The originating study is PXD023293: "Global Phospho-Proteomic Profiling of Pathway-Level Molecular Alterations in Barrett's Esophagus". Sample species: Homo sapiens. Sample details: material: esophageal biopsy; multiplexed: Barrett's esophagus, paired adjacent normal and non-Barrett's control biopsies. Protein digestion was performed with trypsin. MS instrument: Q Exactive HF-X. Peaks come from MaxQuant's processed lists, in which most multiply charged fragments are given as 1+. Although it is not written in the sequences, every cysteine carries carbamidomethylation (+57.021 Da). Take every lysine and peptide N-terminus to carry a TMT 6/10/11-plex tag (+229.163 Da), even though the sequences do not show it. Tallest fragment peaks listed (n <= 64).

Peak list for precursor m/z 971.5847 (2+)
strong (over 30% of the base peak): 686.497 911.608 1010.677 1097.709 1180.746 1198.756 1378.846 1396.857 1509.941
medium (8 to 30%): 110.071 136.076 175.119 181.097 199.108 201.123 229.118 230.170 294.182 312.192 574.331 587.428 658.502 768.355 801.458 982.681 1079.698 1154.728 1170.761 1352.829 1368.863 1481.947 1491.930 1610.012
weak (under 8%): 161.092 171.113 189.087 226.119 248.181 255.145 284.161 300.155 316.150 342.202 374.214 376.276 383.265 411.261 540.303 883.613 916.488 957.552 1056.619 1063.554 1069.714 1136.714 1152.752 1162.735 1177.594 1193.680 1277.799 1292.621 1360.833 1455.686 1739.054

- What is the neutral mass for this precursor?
  1941.155 Da, found by subtracting 1.00728 from the m/z and multiplying the difference by 2.

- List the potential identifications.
  KVPQVSTPTLVEVS, almost certain

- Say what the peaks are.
  1198.756 = b7, 1396.857 = b9, 1097.709 = b6, 1378.846 = b9-18, 1180.746 = b7-18, 1010.677 = b5, 686.497 = b2, 911.608 = b4, 1509.941 = b10, 587.428 = b1, 1170.761 = a7, 1491.930 = b10-18, 230.170 = tag ion, 1481.947 = a10, 312.192 = int. PTL, 294.182 = int. PTL-18, 1079.698 = b6-18, 229.118 = int. VE, 982.681 = a5, 181.097 = int. TP-18, 199.108 = int. TP, 1368.863 = a9, 201.123 = int. VE-28, 658.502 = a2, 411.261 = int. PTLV, 540.303 = int. PTLVE, 883.613 = a4, 189.087 = int. ST, 171.113 = int. TP-28, 161.092 = int. ST-28, 1069.714 = a6, 316.150 = y3-18, 342.202 = int. LVE, 1277.799 = b8-18, 226.119 = int. PQ, 300.155 = int. TPT

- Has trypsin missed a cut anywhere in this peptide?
  1, namely after K1.

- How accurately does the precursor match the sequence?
  Referenced to the computed m/z of 971.5849, the error is -0.2 ppm.